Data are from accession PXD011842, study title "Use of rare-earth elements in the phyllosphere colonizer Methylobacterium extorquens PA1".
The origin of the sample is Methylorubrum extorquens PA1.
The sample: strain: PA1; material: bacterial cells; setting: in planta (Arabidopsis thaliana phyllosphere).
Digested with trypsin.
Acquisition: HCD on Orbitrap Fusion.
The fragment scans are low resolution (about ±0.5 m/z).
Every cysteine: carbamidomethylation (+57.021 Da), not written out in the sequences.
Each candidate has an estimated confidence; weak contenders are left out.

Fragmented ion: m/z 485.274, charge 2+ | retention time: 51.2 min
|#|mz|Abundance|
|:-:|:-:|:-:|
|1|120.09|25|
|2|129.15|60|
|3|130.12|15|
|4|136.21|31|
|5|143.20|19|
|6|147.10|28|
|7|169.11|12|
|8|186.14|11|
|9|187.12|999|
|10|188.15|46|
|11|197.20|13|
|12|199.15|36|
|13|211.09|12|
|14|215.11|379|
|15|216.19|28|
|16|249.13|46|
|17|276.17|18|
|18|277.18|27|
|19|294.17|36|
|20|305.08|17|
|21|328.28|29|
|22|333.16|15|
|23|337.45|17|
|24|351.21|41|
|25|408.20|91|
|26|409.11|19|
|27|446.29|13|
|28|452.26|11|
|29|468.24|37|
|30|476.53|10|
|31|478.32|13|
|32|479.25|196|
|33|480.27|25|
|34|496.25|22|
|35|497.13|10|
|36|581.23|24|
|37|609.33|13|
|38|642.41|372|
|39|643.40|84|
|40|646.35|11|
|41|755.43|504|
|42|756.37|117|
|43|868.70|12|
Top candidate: TLIYAGGFK (0.99)
Chemical formula: C47H72N10O12
Bond coverage: 7 of 8
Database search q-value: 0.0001
Source protein: Large ribosomal subunit protein bL25 (rplY, A9W5L4)
Taxon: Methylorubrum extorquens
Order not shown by the fragments: T1-L2
Annotated peaks:
| m/z | ion |
|---|---|
| 120.09 | F immonium |
| 129.15 | y1-H2O |
| 136.21 | Y immonium |
| 147.10 | y1 |
| 187.12 | a2 |
| 215.11 | b2 |
| 277.18 | y2-NH3 |
| 294.17 | y2 |
| 328.28 | b3 |
| 351.21 | y3 |
| 408.20 | y4 |
| 409.11 | y4 isotope |
| 479.25 | y5 |
| 480.27 | y5 isotope |
| 642.41 | y6 |
| 643.40 | y6 isotope |
| 755.43 | y7 |
| 756.37 | y7 isotope |